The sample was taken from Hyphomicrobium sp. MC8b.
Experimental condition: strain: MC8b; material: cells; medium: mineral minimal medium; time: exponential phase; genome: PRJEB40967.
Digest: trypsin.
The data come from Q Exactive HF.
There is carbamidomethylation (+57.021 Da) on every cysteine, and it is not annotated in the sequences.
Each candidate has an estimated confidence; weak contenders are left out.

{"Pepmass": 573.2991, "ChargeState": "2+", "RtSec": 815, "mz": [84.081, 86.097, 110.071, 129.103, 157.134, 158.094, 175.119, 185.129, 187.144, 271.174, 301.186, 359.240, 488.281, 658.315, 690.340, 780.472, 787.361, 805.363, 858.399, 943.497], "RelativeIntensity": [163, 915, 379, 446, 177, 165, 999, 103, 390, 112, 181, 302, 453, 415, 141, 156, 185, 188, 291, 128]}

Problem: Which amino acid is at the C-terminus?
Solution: Arginine, symbol R.

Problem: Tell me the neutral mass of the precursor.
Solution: It is 1144.584 Da, since (m/z − 1.00728) × 2 gives that value.

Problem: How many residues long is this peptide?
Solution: Peptide length = 10 residues.

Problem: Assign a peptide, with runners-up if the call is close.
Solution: LARDSDEALR
Conf.: 99%

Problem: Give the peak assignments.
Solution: 175.119 = y1, 359.240 = y3, 488.281 = y4, 690.340 = y6, 805.363 = y7, 185.129 = b2, 658.315 = b6, 787.361 = b7, 858.399 = b8, 158.094 = y1-NH3, 271.174 = y2-NH3, 157.134 = a2, 86.097 = imm. L/I

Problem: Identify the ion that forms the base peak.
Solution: m/z 175.119 is labelled y1, which refers to the last residue (R), charge 1+.

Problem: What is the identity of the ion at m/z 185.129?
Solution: m/z 185.129 = b2; the first 2 residues (LA), charge 1+.

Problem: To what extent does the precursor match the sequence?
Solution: That is an error of 0.0 ppm, since the calculated m/z is 573.2991.